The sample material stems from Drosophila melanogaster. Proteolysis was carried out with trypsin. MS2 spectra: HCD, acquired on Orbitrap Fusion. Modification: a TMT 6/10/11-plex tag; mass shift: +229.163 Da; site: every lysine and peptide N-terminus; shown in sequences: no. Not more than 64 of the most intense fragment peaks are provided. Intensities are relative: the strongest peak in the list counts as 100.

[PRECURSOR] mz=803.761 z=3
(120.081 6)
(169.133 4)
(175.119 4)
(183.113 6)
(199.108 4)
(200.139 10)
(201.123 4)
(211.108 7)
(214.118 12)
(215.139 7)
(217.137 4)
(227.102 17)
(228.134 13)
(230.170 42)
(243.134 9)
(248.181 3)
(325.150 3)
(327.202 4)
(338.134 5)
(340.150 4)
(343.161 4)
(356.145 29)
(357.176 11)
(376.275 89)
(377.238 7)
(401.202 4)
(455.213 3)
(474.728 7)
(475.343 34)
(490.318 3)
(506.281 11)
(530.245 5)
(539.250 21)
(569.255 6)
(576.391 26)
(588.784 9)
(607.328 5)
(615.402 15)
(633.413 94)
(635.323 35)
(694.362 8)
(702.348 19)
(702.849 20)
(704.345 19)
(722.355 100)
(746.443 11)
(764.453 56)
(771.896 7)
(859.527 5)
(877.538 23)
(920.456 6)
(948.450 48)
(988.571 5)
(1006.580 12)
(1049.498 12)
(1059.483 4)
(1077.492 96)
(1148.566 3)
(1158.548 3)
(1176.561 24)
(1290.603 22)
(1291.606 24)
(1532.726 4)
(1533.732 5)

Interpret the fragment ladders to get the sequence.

Neutral mass 2408.261 Da (precursor m/z 803.761, 3+).

y series (read from the C-terminus; start 19.018, water plus a proton):
y1 376.275: +357.257 = K(+229.16)
y2 475.343: +99.068 = V
y3 576.391: +101.048 = T
y4 633.413: +57.022 = G
y5 764.453: +131.040 = M
y6 877.538: +113.085 = L/I
y7 1006.580: +129.042 = E
Going from the last y ion to the whole peptide (MH+): 1402.69 = residues not identified by this step

b-ion series, N-terminus onward, starting at 1.007 (a proton):
b1 377.238: +376.231 = F with the terminal +229.16
b2 506.281: +129.043 = E
b3 635.323: +129.042 = E
b4 722.355: +87.032 = S
b6 948.450: +226.095 = possibly E + P
b7 1077.492: +129.042 = E
b8 1176.561: +99.069 = V
b9 1290.603: +114.042 = N
b11 1532.726: +242.123 = possibly E + L/I

b 1290.603 plus y 1006.580 differs from the neutral mass plus two protons by 113.09 = L/I

Combined: FEES<gap 226.095>EVNLELMGTVK. These steps give only the mass of each gap. Each L may be isoleucine.

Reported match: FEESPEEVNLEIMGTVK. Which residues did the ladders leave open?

PE accounts for the 226.095 gap (calc. 226.095).
Peptide mass: 2408.255 Da (calculated).

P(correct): 0.99
Identified fragments: 376.275 y1, 475.343 y2, 576.391 y3, 633.413 y4, 764.453 y5, 877.538 y6, 1006.580 y7, 377.238 b1, 506.281 b2, 635.323 b3, 722.355 b4, 948.450 b6, 1077.492 b7, 1176.561 b8, 1290.603 b9, 1532.726 b11, 615.402 y4-H2O, 746.443 y5-H2O, 859.527 y6-H2O, 988.571 y7-H2O, 704.345 b4-H2O, 1059.483 b7-H2O, 1158.548 b8-H2O, 607.328 a3, 694.362 a4, 920.456 a6, 1049.498 a7, 1148.566 a8, 183.113 int. TV-H2O, 199.108 int. PE-CO, 200.139 int. NL-CO, 201.123 int. TV, 214.118 int. VN, 215.139 int. LE-CO, 227.102 int. PE, 228.134 int. NL, 243.134 int. LE, 325.150 int. EVN-H2O, 327.202 int. VNL, 338.134 int. PEE-H2O, 343.161 int. EVN, 356.145 int. PEE, 357.176 int. NLE, 455.213 int. PEEV, 569.255 int. PEEVN, 120.081 imm(F), 230.170 cleaved tag, 1291.606 b9 M+1, 1533.732 b11 M+1